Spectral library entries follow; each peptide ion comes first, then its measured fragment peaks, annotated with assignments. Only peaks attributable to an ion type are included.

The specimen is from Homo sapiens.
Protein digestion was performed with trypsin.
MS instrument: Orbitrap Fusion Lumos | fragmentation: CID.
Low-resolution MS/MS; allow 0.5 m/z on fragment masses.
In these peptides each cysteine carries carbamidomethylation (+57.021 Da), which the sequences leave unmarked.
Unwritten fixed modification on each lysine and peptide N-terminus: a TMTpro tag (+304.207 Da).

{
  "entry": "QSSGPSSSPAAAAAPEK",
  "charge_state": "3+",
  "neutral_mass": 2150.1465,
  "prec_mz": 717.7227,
  "mz": [339.31, 374.75, 451.32, 520.27, 580.32, 631.51, 664.41, 666.93, 677.40, 678.55, 693.49, 702.48, 728.96, 738.02, 748.37, 749.34, 819.53, 848.44, 935.44, 1022.42, 1474.80],
  "int": [80, 32, 27, 10, 22, 85, 20, 214, 822, 101, 47, 543, 86, 1000, 81, 14, 38, 24, 23, 27, 32],
  "annotation": ["y(3)++", "y(4)++", "y(1)", "b(2)", "y(2)", "b(11)++", "b(4)", "b(12)++", "y(3)", "y(3) isotope", "b(13)-H2O++", "b(13)++", "b(14)-H2O++", "b(14)++", "y(4)", "y(4) isotope", "y(5)", "b(6)", "b(7)", "b(8)", "b(14)"]
}
Conf.: 99%

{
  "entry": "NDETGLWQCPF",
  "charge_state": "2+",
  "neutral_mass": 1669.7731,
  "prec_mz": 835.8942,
  "mz": [263.15, 405.23, 423.24, 533.19, 534.29, 551.26, 663.25, 664.33, 737.30, 764.33, 907.30, 934.43, 1120.55, 1248.57, 1408.62],
  "int": [766, 148, 1000, 112, 183, 400, 266, 144, 820, 152, 131, 950, 635, 623, 624],
  "annotation": ["y(2)", "y(3)-H2O", "y(3)", "y(4)-H2O", "b(2)", "y(4)", "b(3)", "b(3) isotope", "y(5)", "b(4)", "y(7)", "b(6)", "b(7)", "b(8)", "b(9)"]
}
Conf.: 99%

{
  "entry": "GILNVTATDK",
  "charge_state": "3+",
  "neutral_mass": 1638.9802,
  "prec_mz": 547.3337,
  "mz": [401.40, 420.37, 442.89, 451.58, 478.35, 487.42, 529.11, 538.10, 541.42, 566.35, 567.40, 586.49, 595.49, 667.36, 738.34, 801.51],
  "int": [42, 27, 31, 219, 321, 102, 111, 331, 1000, 133, 15, 46, 73, 146, 25, 23],
  "annotation": ["b(5)++", "y(5)++", "b(6)-H2O++", "b(6)++", "b(7)-H2O++", "b(7)++", "b(8)-H2O++", "b(8)++", "precursor-H2O+++", "y(2)", "y(2) isotope", "b(9)-H2O++", "b(9)++", "y(3)", "y(4)", "b(5)"]
}
Conf.: 99%